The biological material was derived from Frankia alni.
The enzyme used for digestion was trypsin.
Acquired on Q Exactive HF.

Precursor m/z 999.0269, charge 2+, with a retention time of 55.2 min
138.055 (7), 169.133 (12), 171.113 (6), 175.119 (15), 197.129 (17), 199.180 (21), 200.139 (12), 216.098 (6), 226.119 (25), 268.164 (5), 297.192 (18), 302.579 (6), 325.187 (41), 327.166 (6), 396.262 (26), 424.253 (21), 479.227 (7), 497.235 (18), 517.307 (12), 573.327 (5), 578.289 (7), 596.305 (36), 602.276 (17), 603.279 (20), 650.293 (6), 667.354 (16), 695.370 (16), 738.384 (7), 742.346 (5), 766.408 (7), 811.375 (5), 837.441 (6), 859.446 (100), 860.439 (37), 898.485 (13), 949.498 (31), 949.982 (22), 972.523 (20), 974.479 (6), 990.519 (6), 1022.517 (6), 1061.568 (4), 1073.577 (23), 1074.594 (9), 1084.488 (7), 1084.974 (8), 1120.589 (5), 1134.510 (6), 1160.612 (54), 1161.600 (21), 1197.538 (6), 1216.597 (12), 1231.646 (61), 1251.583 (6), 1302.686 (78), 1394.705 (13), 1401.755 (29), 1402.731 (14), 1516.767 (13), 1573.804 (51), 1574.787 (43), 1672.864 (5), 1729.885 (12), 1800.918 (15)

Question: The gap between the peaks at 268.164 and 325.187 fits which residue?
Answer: Here the gap is 57.023, a match for glycine (G) with its residue mass of 57.021.

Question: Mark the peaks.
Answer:
175.119	y1
517.307	y5
859.446	y8
972.523	y9
1073.577	y10
1160.612	y11
1231.646	y12
1302.686	y13
1401.755	y14
1516.767	y15
1573.804	y16
1672.864	y17
1729.885	y18
1800.918	y19
949.498	y20++
197.129	b2
268.164	b3
325.187	b4
424.253	b5
596.305	b7
695.370	b8
766.408	b9
837.441	b10
578.289	b7-H2O
1120.589	b13-H2O
169.133	a2
297.192	a4
396.262	a5
990.519	precursor-NH3++
171.113	internal VA
226.119	internal PAG
497.235	internal PAGVGD

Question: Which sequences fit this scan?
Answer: VPAGVGDVAASTLPMNGLTAR [very strong]

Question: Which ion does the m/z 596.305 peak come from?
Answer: The peak at m/z 596.305 is the ion b7, which here means the first 7 residues (VPAGVGD), charge 1+.

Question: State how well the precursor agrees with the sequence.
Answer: Against the calculated m/z of 999.0279, the error is -1.0 ppm.

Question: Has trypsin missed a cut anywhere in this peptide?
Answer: None present.